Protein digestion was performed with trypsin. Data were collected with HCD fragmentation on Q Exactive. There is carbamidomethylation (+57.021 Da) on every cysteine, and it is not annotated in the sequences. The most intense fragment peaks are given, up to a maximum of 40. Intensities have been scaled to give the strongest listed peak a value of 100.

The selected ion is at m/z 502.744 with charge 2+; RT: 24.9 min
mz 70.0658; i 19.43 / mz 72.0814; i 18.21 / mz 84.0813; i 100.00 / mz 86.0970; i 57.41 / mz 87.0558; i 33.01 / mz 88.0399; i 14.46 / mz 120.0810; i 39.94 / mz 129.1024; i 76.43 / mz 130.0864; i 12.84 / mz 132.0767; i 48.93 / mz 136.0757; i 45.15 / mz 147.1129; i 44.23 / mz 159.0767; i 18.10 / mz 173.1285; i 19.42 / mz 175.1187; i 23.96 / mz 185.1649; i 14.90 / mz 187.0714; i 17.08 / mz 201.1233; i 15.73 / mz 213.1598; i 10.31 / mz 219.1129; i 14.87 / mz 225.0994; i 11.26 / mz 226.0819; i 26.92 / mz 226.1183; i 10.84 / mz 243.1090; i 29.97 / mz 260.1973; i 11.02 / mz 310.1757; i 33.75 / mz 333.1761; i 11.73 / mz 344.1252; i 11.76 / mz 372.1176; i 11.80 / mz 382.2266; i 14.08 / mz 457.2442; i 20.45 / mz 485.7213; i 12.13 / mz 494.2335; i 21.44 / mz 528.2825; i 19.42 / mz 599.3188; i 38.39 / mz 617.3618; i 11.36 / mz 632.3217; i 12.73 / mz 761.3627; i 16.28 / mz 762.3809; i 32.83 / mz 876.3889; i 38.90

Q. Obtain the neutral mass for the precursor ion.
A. By the relation M = (m/z − 1.00728) × 2, M is 1003.473 Da.

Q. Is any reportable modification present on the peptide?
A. No modification to report.

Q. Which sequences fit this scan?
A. NQYAAFYK, 0.99

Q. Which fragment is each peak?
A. 84.0813 K-NH3 immonium | 129.1024 y1-H2O+ | 136.0757 Y immonium | 147.1129 y1+ | 120.0810 F immonium | 599.3188 y5+ | 310.1757 y2+ | 87.0558 a1+ | 762.3809 y6+ | 243.1090 b2+ | 226.0819 b2-NH3+ | 494.2335 p-NH3++ | 457.2442 y3+ | 528.2825 y4+ | 130.0864 y1-NH3+ | 225.0994 b2-H2O+

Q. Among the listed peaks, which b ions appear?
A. b2.

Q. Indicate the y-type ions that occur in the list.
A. y1, y2, y3, y4, y5 and y6.

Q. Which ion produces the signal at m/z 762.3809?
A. You are looking at y6+ at m/z 762.3809, which corresponds to the last 6 residues (YAAFYK), charge 1+.